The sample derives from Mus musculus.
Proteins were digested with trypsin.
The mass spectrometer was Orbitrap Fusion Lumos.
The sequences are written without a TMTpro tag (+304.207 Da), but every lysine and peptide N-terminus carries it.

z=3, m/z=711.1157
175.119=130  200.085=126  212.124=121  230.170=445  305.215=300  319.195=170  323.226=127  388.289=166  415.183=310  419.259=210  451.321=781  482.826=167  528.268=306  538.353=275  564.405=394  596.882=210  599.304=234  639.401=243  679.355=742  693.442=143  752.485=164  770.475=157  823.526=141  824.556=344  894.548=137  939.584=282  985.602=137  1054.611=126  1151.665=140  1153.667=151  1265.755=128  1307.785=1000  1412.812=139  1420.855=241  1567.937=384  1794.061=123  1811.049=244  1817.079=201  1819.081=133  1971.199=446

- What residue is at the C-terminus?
  Lysine, written K.

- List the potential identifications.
  NLKLDDLFLK
Match confidence: very strong, 99%

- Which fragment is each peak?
  y1+ = 451.321, y2+ = 564.405, y4+ = 824.556, y5+ = 939.584, y6+ = 1054.611, b1+ = 419.259, b3++ = 482.826, b5++ = 596.882, b6+ = 1307.785, b8+ = 1567.937, whole tag = 305.215